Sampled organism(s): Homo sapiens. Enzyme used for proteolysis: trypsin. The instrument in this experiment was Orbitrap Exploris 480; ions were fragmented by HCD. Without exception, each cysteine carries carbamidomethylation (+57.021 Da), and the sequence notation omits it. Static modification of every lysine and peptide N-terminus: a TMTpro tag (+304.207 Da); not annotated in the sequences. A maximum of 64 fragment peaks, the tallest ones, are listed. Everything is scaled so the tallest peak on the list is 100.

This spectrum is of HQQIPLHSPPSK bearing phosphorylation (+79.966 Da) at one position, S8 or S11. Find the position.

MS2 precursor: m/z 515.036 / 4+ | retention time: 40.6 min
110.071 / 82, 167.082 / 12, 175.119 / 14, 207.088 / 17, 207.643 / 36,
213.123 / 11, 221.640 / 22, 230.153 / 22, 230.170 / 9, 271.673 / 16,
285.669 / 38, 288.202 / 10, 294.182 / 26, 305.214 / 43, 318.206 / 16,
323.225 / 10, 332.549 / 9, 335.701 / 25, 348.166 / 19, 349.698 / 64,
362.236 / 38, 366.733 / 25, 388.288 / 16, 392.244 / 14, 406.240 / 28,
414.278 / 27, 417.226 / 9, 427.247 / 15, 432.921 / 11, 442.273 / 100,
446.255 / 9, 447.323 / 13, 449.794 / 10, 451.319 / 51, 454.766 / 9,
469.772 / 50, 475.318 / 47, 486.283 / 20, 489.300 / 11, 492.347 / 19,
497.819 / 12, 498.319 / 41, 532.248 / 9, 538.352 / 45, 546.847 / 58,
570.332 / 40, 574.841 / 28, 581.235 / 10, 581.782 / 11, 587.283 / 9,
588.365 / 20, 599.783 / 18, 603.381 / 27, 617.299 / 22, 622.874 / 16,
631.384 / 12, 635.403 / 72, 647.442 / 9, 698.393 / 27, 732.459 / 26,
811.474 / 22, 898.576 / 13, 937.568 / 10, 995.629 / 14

It is S8, and not S11, that fits y2+ at 538.352, y3+ at 635.403 and y4+ at 732.459. The site of modification is S8; the peptide is HQQIPLHS(+79.97)PPSK.

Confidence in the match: 99%
Peak assignments: 451.319 [y1+], 538.352 [y2+], 635.403 [y3+], 318.206 [y3++], 732.459 [y4+], 366.733 [y4++], 442.273 [b1+], 221.640 [b1++], 570.332 [b2+], 285.669 [b2++], 698.393 [b3+], 349.698 [b3++], 811.474 [b4+], 406.240 [b4++], 454.766 [b5++], 469.772 [y6-H3PO4++], 574.841 [y8-H3PO4++], 631.384 [y9-H3PO4++], 446.255 [b5-NH3++], 414.278 [a1+], 110.071 [immonium H], 305.214 [tag ion]